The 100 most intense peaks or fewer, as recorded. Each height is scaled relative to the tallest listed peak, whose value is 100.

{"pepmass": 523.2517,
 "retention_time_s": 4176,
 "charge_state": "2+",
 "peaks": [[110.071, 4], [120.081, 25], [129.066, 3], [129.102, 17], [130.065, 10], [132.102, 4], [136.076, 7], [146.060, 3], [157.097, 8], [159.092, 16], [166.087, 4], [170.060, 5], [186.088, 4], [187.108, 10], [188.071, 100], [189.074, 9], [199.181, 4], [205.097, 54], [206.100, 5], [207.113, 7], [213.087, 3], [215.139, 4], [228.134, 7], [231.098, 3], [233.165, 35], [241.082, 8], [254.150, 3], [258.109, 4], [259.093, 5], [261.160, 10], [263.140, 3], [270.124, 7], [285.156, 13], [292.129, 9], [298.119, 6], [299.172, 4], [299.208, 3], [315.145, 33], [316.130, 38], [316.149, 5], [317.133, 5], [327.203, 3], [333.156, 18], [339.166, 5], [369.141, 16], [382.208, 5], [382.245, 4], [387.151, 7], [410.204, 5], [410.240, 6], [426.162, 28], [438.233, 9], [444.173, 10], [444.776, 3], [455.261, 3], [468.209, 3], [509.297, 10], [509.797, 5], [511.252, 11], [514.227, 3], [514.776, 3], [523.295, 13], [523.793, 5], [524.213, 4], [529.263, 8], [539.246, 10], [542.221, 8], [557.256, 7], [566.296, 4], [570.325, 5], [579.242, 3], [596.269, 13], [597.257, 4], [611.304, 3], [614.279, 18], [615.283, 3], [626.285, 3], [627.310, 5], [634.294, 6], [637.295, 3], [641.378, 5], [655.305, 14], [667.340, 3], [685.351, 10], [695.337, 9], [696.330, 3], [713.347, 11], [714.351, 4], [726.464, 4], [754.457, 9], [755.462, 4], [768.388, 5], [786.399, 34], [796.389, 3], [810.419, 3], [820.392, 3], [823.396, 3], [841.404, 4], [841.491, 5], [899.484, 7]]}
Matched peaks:
- imm(W), 159.092
- y1, 205.097
- y1+i, 206.100
- int GIG, 228.134
- a2, 231.098
- b2-18, 241.082
- b2, 259.093
- int GVQ, 285.156
- int QGI, 299.172
- y2-18, 315.145
- y2-17, 316.130
- y2-18+i, 316.149
- y2-17+i, 317.133
- int GIGV, 327.203
- y2, 333.156
- b3-18, 369.141
- b3, 387.151
- b4-18, 426.162
- b4, 444.173
- a5, 529.263
- b5-18, 539.246
- b5, 557.256
- b6-18, 596.269
- b6-17, 597.257
- b6, 614.279
- b6+i, 615.283
- a7, 685.351
- b7-18, 695.337
- b7, 713.347
- b7+i, 714.351
- b8-18, 823.396
- b8, 841.404
Peptide matches:
- EEQGIGVQW | 0.99
Mods: none
Chemical formula: C46H68N12O16
Theoretical neutral mass: 1044.4876 Da
Error: +1.2 ppm
Matched intensity: 41%
Protein: Phospholipid-transporting ATPase ABCA1 (ABCA1, O95477)
Residues: 798-806
Species: Homo sapiens
Precursor neutral mass: 1044.489 Da
Residues the ladder does not order: none

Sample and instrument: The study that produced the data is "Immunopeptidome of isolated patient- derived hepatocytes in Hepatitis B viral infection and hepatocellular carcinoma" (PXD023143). This sample is of Homo sapiens origin. Conditions of this sample: extract: HLA-I bound peptides (immunoprecipitation). These peptides were analyzed without prior protease digestion. Instrument = Orbitrap Fusion Lumos; fragmentation = HCD.